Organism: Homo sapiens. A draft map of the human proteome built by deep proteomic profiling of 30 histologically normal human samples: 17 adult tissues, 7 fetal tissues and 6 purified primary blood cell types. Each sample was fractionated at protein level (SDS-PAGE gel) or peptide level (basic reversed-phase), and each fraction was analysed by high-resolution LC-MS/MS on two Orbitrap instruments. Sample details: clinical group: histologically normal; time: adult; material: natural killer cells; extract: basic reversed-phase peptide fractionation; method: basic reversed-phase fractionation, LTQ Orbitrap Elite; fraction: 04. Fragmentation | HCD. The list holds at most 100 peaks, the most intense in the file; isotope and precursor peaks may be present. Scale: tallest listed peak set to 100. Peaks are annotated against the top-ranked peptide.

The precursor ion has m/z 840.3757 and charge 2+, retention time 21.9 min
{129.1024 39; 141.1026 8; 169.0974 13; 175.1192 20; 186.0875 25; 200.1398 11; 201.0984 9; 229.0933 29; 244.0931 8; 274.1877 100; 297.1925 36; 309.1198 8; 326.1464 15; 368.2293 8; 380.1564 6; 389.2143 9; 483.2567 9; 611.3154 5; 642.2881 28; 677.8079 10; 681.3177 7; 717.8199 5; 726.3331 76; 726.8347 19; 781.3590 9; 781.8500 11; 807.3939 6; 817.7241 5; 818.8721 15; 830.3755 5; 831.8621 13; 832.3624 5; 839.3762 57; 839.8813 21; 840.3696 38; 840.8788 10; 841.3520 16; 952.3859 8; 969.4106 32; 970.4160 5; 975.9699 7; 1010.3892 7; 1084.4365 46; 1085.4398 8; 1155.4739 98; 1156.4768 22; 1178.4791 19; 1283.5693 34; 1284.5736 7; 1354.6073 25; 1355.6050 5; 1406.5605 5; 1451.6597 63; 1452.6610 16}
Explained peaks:
internal PA-28 141.1026
internal PA 169.0974
y1 175.1192
internal AK 200.1398
a2 201.0984
b2 229.0933
internal DQ 244.0931
y2 274.1877
internal PAK 297.1925
b3-17 309.1198
b3 326.1464
internal PAKA 368.2293
b4-17 380.1564
y3 389.2143
internal PAKAD 483.2567
internal PAKADQ 611.3154
y10^2 642.2881
y11^2 677.8079
y5 681.3177
y12-17^2 717.8199
y12^2 726.3331
y12^2+i 726.8347
y13-18^2 781.3590
y13-17^2 781.8500
parent-17^2 831.8621
parent-17^2+i 832.3624
y7-17 952.3859
y7 969.4106
y7+i 970.4160
y8 1084.4365
y8+i 1085.4398
y9 1155.4739
y9+i 1156.4768
y10 1283.5693
y10+i 1284.5736
y11 1354.6073
y11+i 1355.6050
b12 1406.5605
y12 1451.6597
y12+i 1452.6610
Call: (carb)-GQPAKADQC(cam)YEDVR
Probability: 99%
Modifications: carbamylation on the N-terminus and carbamidomethylation on C9
Molecular formula: C68H106N22O26S
Theoretical neutral mass: 1678.7369 Da
Mass error: -0.1 ppm
Species: Homo sapiens
Observed mass: 1678.737 Da